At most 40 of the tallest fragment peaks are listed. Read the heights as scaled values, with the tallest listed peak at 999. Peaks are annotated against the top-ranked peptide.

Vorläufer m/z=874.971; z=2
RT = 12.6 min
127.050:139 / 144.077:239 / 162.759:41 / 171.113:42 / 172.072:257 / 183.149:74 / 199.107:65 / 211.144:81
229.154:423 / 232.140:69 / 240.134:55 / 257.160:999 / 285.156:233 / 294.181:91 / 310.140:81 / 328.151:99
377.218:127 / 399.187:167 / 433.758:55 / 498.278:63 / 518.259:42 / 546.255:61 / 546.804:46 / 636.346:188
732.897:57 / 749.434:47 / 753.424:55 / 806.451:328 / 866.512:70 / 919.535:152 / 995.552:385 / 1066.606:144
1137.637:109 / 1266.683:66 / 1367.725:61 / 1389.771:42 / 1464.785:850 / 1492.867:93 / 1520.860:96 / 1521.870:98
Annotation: 144.077 a1; 171.113 int(LG); 172.072 b1; 183.149 int(LP-CO); 199.107 int(PT); 211.144 int(LP); 232.140 y2; 257.160 a2; 285.156 b2; 310.140 int(PTE-H2O); 328.151 int(PTE); 399.187 int(PTEA); 546.255 int(PTEAF); 636.346 y6; 732.897 y14^2; 749.434 y7; 806.451 y8; 919.535 y9; 1066.606 y10; 1137.637 y11; 1266.683 y12; 1367.725 y13; 1464.785 y14
Sequence: [Carbamidomethyl]-NLPTEAFLGIGSFIGR
Certainty: 0.90
Modified residues: carbamidomethylation on the N-terminus
Matched intensity: 70%
Backbone bonds with an ion: 11 of 15
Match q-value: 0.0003
Protein match: Apolipophorins (Q9U943)
Protein positions: 417-432
Neutral mass: 1747.927 Da

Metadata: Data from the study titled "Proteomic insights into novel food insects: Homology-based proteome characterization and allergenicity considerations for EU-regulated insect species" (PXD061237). Recorded for this sample: material: dried whole insect powder. The proteins were cleaved with trypsin. Mass spectrometer: Q Exactive HF.